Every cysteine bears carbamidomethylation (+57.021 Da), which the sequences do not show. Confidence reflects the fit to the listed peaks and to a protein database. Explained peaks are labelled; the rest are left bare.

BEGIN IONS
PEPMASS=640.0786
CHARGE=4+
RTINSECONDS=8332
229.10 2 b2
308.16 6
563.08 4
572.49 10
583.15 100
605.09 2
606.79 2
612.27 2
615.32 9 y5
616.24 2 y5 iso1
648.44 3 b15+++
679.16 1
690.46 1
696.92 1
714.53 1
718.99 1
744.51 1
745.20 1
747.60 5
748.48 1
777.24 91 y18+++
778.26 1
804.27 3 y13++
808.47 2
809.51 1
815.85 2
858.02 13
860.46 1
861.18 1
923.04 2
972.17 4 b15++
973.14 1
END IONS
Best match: LDPYWLYHLYDK[+8.0142]DIVPFEGR[+10.0083] (prob. 0.90)
Elemental formula: C111[13C]12H171N21[15N]6O32 | Precursor neutral mass: 2556.285 Da | Residues whose order the peaks leave open: L1-D2, P3-Y7, H8-V15, P16-R20

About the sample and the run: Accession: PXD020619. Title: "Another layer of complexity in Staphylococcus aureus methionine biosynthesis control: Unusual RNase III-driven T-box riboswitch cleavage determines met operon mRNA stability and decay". Source species: Staphylococcus aureus subsp. aureus str. Newman. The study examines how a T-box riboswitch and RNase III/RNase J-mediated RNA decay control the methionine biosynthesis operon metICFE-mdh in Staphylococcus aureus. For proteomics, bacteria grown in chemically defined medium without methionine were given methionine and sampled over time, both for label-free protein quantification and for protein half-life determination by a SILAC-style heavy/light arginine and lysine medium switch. Proteins were digested with trypsin. The experiment used CID for fragmentation. MS2 resolution: low (0.5 m/z tolerance).